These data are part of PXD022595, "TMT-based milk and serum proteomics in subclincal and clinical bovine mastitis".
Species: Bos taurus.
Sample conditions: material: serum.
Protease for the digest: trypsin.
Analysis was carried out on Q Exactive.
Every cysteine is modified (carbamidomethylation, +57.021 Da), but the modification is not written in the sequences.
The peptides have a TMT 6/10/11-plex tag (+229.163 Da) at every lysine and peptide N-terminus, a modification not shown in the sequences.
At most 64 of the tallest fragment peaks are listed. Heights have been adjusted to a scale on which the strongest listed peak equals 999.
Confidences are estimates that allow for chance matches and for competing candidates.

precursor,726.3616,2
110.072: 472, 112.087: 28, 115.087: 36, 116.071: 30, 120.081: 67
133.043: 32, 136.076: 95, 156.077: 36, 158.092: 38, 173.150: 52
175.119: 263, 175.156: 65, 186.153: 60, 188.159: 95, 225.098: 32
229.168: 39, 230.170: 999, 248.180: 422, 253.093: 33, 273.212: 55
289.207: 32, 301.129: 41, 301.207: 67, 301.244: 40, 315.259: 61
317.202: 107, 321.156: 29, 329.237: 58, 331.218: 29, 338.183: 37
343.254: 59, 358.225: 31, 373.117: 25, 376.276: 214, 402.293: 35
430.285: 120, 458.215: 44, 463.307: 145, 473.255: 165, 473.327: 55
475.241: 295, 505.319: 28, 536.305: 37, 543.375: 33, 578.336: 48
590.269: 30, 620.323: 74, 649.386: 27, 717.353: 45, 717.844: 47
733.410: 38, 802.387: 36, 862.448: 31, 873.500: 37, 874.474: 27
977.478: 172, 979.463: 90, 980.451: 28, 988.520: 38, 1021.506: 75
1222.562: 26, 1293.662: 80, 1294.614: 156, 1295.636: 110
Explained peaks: 110.072 [imm(H)], 112.087 [imm(R-NH3)], 120.081 [imm(F)], 136.076 [imm(Y)], 158.092 [y1-NH3], 175.119 [y1], 230.170 [whole tag], 273.212 [a1], 301.207 [b1], 321.156 [y2-NH3], 338.183 [y2], 358.225 [b2], 458.215 [y3-NH3], 473.255 [b3], 475.241 [y3], 590.269 [y4], 620.323 [b4], 717.353 [prec-H2O++], 717.844 [prec-NH3++], 733.410 [b5], 862.448 [b6], 977.478 [b7], 979.463 [y7]
Candidate: AGDFLEN[Deamidated]HYR
Confidence: 99%
Calculated monoisotopic mass: 1450.7044 Da | Mass error: +2.9 ppm | Explained intensity: 54% | Observed mass: 1450.709 Da